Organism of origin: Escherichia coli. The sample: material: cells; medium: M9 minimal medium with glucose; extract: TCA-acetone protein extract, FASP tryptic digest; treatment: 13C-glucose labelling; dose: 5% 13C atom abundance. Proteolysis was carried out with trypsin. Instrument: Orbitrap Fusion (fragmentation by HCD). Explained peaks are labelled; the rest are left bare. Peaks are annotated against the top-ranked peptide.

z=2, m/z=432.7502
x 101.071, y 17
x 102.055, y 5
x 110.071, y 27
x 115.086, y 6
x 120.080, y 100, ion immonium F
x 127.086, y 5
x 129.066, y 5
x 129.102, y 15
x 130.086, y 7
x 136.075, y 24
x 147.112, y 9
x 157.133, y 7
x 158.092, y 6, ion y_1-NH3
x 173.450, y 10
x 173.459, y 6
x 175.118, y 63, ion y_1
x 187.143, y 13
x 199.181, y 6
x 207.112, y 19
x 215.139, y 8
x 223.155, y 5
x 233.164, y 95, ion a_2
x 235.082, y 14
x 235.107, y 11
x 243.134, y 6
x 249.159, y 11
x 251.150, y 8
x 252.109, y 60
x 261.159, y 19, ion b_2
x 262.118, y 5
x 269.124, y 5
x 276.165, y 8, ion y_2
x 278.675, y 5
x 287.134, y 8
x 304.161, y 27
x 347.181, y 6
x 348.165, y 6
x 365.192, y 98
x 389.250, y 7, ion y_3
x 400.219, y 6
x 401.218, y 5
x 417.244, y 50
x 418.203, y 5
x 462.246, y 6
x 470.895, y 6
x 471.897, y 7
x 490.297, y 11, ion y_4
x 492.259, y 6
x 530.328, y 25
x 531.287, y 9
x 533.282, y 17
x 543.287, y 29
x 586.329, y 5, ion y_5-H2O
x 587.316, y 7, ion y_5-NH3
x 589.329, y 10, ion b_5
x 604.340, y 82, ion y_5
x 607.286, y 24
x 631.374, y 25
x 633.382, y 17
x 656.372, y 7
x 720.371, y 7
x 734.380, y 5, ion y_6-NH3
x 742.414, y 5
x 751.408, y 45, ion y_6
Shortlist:
#1 IFNTLTR	0.99
Chemical formula: C39H65N11O11 | Theoretical neutral mass: 863.4865 Da | Bonds covered: 6 of 6 | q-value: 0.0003 | Source protein: Cysteine--tRNA ligase (cysS, Q8XCT9) | Protein positions: 4-10 | Organism: Escherichia coli | Observed mass: 863.486 Da | Stretches of unproven order: none
Probable co-eluting peptide: NHIPAQTLIER, charge 3, m/z 431.24; its peaks: b_2 252.109, y_2 304.161, b_3 365.192, y_3 417.244, b_4 462.246, y_4 530.328, b_5 533.282, y_5 631.374